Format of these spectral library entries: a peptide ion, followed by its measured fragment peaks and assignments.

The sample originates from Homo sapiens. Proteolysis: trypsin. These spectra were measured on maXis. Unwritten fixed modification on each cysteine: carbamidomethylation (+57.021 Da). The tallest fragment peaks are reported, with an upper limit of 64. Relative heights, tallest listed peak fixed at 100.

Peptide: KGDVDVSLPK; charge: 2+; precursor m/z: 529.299
244.165 7 y2
256.183 2
301.150 2 b3
358.185 3
400.219 2 b4
411.210 2
416.206 4
425.706 2
468.277 4
480.219 2
485.293 2
497.233 3 b5-H2O
501.308 7
512.260 3
514.764 3
515.244 8 b5
516.170 2
516.834 2
520.278 6
520.786 15 precursor-NH3 2+
542.286 2
543.351 6 y5
552.686 2
554.318 2
569.267 7
573.254 3
600.333 4
602.298 5
609.282 4
615.326 6
630.368 8
634.296 2
650.326 2
658.361 3
668.322 3
680.323 3
684.348 6
686.341 3
701.347 10 b7
708.330 2
715.367 2
724.364 3
730.383 2
743.432 2
757.448 2 y7
763.341 4
769.431 3
779.400 2
786.428 8
796.422 4 b8-H2O
812.413 2
814.433 18 b8
817.451 2
856.515 2
860.404 3
872.468 6 y8
929.498 15 y9
932.509 2
961.465 5
995.452 6
1057.588 100 precursor
1061.500 4
1311.642 5
1365.670 6
Estimated probability: 0.99

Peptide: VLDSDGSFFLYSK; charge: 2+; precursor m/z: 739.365
267.130 15
323.208 12
327.555 7
362.171 12
390.156 9
407.200 14
420.162 7
500.157 11
508.243 8
523.784 10
531.251 9
540.248 8
560.338 9
566.369 55
567.364 29
582.303 10
588.313 15
590.738 8
592.306 12
592.580 9
606.334 8
609.349 10
623.331 9
624.883 13
626.233 8
629.380 8
633.289 20 y11 2+
655.346 13
690.341 12
703.601 9
713.441 30
720.326 32
722.418 18
729.909 8
851.459 14
854.798 11
867.386 37
948.480 28 y8
968.442 18 b9
973.597 21
995.873 24
1014.518 19
1021.567 9
1063.501 19 y9
1069.913 21
1071.543 79
1095.679 12
1115.513 8
1125.454 8
1150.548 29 y10
1160.656 8
1184.634 49
1230.528 39
1247.558 10 y11-H2O
1257.755 8
1265.579 100 y11
1358.712 8
1361.637 10 y12-NH3
1378.654 42 y12
1451.609 11
1476.783 29
1477.733 30 precursor
1481.661 9
1677.943 28
Estimated probability: 0.99